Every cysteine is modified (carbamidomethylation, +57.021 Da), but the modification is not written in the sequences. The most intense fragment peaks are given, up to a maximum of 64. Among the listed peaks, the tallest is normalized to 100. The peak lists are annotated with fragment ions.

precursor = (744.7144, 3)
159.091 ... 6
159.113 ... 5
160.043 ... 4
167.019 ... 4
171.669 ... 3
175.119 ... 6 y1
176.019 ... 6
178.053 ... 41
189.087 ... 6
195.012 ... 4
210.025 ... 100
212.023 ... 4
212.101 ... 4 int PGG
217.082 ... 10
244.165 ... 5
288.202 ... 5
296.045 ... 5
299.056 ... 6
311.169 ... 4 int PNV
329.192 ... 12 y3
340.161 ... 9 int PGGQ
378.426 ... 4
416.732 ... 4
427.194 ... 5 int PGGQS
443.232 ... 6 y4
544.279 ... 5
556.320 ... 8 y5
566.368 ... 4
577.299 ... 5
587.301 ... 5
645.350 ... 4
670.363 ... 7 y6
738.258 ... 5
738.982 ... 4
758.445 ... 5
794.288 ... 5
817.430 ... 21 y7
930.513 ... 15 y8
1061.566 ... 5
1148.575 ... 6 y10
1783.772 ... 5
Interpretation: SPNVAYLPGGQSMLFNLNPGR (90%)
Chemical formula: C99H154N28O29S | Matched intensity: 27% | Bond coverage: 8 of 20 | Stretches of unproven order: S1-Q11, S12-M13, P19-G20

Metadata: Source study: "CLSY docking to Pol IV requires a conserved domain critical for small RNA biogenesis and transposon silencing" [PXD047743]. Sample origin: Arabidopsis thaliana. Digestion of the proteins employed trypsin. What were the spectra measured on? Q Exactive.